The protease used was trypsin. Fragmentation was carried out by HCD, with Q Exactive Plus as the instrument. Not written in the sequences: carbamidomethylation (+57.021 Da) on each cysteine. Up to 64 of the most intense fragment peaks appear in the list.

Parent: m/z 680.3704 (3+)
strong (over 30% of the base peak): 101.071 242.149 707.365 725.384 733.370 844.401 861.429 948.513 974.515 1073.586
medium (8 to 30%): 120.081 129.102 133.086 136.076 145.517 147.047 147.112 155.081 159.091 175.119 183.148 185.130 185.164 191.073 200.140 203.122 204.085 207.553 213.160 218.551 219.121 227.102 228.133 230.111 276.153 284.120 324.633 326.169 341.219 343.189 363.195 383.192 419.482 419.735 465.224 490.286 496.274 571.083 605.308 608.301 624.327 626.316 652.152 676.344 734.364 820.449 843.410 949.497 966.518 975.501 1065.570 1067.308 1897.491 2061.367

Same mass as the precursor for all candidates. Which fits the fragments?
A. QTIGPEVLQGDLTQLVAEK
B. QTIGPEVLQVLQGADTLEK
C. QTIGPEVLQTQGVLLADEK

Option B: QTIGPEVLQVLQGADTLEK. b and y ions with a match: 8 for A, 14 for B and 8 for C.

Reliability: high
Identified fragments:
| m/z | ion |
|---|---|
| 101.071 | a1 |
| 129.102 | y1-H2O |
| 147.112 | y1 |
| 155.081 | internal GP |
| 185.164 | internal VL-CO |
| 200.140 | internal QV-CO |
| 213.160 | internal VL |
| 227.102 | internal PE |
| 228.133 | internal QV |
| 230.111 | b2 |
| 242.149 | internal LQ |
| 276.153 | y2 |
| 326.169 | b3-NH3 |
| 341.219 | internal VLQ |
| 383.192 | b4-NH3 |
| 490.286 | y4 |
| 605.308 | y5 |
| 608.301 | b6-H2O |
| 626.316 | b6 |
| 676.344 | y6 |
| 707.365 | b7-H2O |
| 725.384 | b7 |
| 733.370 | y7 |
| 820.449 | y15++ |
| 843.410 | y8-H2O |
| 844.401 | y8-NH3 |
| 861.429 | y8 |
| 948.513 | b9-H2O |
| 949.497 | b9-NH3 |
| 966.518 | b9 |
| 974.515 | y9 |
| 1073.586 | y10 |